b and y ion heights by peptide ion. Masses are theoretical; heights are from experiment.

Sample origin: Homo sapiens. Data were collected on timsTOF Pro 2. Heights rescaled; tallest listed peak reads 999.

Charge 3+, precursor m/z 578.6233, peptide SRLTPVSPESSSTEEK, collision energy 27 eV
(371.2163, 819) (b7²⁺), (497.2222, 282) (y9²⁺), (654.3933, 999) (b6),
(741.4254, 589) (b7), (993.4371, 282) (y9), (1141.5847, 282) (b11)

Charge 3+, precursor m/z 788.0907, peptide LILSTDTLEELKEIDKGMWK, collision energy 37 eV
(427.2915, 169) (b4), (649.3490, 999) (y5), (743.4059, 610) (b13²⁺),
(753.3871, 298) (y12²⁺), (968.4902, 843) (y16²⁺), (1006.5026, 882) (y8),
(1012.0062, 804) (y17²⁺), (1068.5483, 143) (y18²⁺), (1115.5830, 130) (b10),
(1376.7242, 636) (y11)

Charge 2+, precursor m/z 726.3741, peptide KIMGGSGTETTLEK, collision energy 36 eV
(591.3348, 978) (y5), (861.4135, 638) (b9), (1079.5215, 999) (y11),
(1176.5929, 978) (b12), (1210.5620, 489) (y12), (1305.6355, 213) (b13)

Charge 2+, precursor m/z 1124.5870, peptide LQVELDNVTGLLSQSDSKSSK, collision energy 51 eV
(321.1768, 827) (y3), (341.2183, 500) (b3), (449.2718, 344) (y4),
(470.2609, 999) (b4), (583.3450, 758) (b5), (698.3719, 190) (b6),
(738.3628, 362) (y7), (911.4833, 172) (b8), (953.4534, 172) (y9),
(1066.5375, 861) (y10), (1069.5524, 930) (b10), (1179.6216, 723) (y11),
(1182.6365, 913) (b11), (1295.7206, 637) (b12), (1337.6907, 603) (y13),
(1665.8290, 482) (y16)

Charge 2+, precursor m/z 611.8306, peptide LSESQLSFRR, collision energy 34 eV
(331.2201, 135) (y2), (417.1980, 580) (b4), (478.2885, 405) (y3),
(545.2566, 999) (b5), (565.3205, 135) (y4), (745.3727, 648) (b7),
(806.4631, 351) (y6), (893.4952, 135) (y7), (1022.5378, 540) (y8),
(1048.5422, 607) (b9), (1109.5698, 283) (y9)

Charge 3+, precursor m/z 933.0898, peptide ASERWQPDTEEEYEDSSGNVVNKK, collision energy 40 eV
(275.2078, 333) (y2), (389.2507, 122) (y3), (466.7616, 721) (y9²⁺),
(488.3191, 255) (y4), (587.3875, 555) (y5), (588.7964, 999) (y11²⁺),
(670.3281, 744) (y12²⁺), (701.4304, 111) (y6), (729.8102, 544) (b12²⁺),
(758.3580, 233) (b6), (758.4519, 111) (y7), (811.3419, 144) (b13²⁺),
(932.5160, 111) (y9), (933.3766, 255) (b15²⁺), (1176.5854, 389) (y11),
(1329.5706, 133) (b11), (1339.6488, 555) (y12), (1458.6132, 455) (b12)

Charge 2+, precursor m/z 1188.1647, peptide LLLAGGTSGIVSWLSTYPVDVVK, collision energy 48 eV
(340.2595, 886) (b3), (411.2966, 161) (b4), (460.2766, 935) (y4),
(525.3395, 644) (b6), (559.3450, 161) (y5), (626.3872, 451) (b7),
(656.3978, 999) (y6), (713.4192, 435) (b8), (770.4407, 886) (b9),
(819.4611, 451) (y7), (883.5247, 210) (b10), (920.5088, 596) (y8),
(982.5931, 822) (b11), (1007.5408, 354) (y9), (1069.6252, 161) (b12),
(1120.6249, 644) (y10), (1306.7042, 354) (y11), (1368.7886, 177) (b14),
(1393.7362, 919) (y12), (1492.8046, 322) (y13), (1556.8683, 161) (b16),
(1662.9102, 435) (y15)

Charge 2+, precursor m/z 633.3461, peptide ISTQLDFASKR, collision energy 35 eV
(390.2459, 152) (y3), (430.2296, 632) (b4), (461.2831, 658) (y4),
(608.3515, 784) (y5), (723.3784, 847) (y6), (836.4625, 999) (y7),
(964.5211, 126) (y8), (1065.5687, 759) (y9), (1152.6007, 506) (y10)

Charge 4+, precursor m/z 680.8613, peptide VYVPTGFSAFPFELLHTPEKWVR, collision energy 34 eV
(263.1390, 777) (b2), (458.2560, 619) (y7²⁺), (526.7855, 571) (y8²⁺),
(560.3079, 428) (b5), (583.3275, 650) (y9²⁺), (588.3616, 571) (y4),
(777.9250, 904) (y12²⁺), (814.4570, 840) (y6), (826.4514, 190) (y13²⁺),
(915.5047, 254) (y7), (935.5042, 999) (y15²⁺), (1052.5636, 159) (y8),
(1131.5890, 809) (y19²⁺), (1229.6495, 983) (y21²⁺), (1407.7743, 333) (y11)

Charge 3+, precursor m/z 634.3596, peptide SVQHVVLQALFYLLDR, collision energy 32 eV
(446.2560, 873) (b8²⁺), (452.2252, 506) (b4), (516.3140, 999) (y4),
(551.2936, 139) (b5), (650.3621, 860) (b6), (679.3774, 329) (y5),
(763.4461, 266) (b7), (826.4457, 809) (y6), (939.5298, 670) (y7),
(962.5418, 392) (b9), (1010.5670, 253) (y8), (1075.6259, 329) (b10),
(1138.6255, 316) (y9)

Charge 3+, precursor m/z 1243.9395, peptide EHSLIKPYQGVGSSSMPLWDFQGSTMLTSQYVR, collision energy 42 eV
(354.1408, 207) (b3), (437.2507, 138) (y3), (467.2249, 204) (b4),
(580.3090, 100) (b5), (652.3413, 100) (y5), (708.4039, 111) (b6),
(851.4169, 169) (b16²⁺), (866.4730, 192) (y7), (899.9432, 119) (b17²⁺),
(968.5200, 115) (b8), (997.5135, 150) (y8), (1014.9960, 215) (y17²⁺),
(1124.0322, 192) (y19²⁺), (1242.6147, 250) (y11), (1244.6019, 999) (b22²⁺),
(1273.1127, 88) (b23²⁺), (1317.6200, 92) (y24²⁺), (1367.1525, 92) (b25²⁺),
(1370.6732, 46) (y12), (1432.6727, 204) (b26²⁺), (1489.2147, 115) (b27²⁺),
(1517.7417, 85) (y13)

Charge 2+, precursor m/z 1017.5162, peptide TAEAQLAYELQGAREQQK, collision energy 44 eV
(373.1718, 222) (b4), (532.2726, 999) (y4), (614.3144, 240) (b6),
(685.3516, 240) (b7), (688.3737, 980) (y5), (816.4323, 185) (y7),
(944.4908, 278) (y8), (1057.5748, 185) (y9), (1090.5415, 407) (b10),
(1218.6001, 278) (b11), (1420.7179, 444) (y12), (1631.8024, 426) (b15)

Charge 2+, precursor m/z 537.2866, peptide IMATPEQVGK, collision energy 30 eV
(245.1318, 660) (b2), (303.2027, 285) (y3), (316.1689, 139) (b3),
(417.2166, 67) (b4), (431.2613, 61) (y4), (560.3038, 127) (y5),
(657.3566, 999) (y6), (758.4043, 200) (y7), (829.4414, 333) (y8),
(960.4819, 61) (y9)